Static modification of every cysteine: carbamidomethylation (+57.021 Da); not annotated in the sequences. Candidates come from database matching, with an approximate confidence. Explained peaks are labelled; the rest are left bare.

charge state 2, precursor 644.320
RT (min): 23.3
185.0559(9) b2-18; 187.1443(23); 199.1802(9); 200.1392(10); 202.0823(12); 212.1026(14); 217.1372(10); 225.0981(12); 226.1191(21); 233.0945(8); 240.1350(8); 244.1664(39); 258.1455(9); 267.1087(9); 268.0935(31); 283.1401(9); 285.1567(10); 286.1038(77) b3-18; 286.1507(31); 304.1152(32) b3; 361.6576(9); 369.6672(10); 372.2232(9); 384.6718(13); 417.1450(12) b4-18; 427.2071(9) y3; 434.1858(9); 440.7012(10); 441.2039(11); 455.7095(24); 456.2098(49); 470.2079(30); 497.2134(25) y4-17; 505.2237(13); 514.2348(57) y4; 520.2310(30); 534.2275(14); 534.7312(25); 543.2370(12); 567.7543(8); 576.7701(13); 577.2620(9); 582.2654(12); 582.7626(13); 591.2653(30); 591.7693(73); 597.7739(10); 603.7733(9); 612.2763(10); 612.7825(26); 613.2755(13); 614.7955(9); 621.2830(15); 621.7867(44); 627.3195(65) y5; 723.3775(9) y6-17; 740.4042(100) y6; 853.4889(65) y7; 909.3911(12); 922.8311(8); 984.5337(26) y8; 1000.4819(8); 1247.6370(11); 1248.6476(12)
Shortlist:
  DSTMIIISHDR: firm, 99%
Theoretical neutral mass: 1286.6289 Da
Explained intensity: 36%
Backbone bonds with an ion: 6 of 10
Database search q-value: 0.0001
Order not fixed by the main ion series: D1-T3, H9-R11

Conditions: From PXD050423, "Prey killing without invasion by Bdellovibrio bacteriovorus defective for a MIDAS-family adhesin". Experimental condition: organism: Escherichia coli prey with Bdellovibrio bacteriovorus predator; strain: B. bacteriovorus HD100 Δbd0875 on E. coli S17-1; material: empty bdelloplasts enriched by Percoll gradient; genotype: predator deletion of bd0875 (MIDAS adhesin). Digestion of the proteins employed trypsin. MS instrument: Q Exactive | fragmentation: HCD.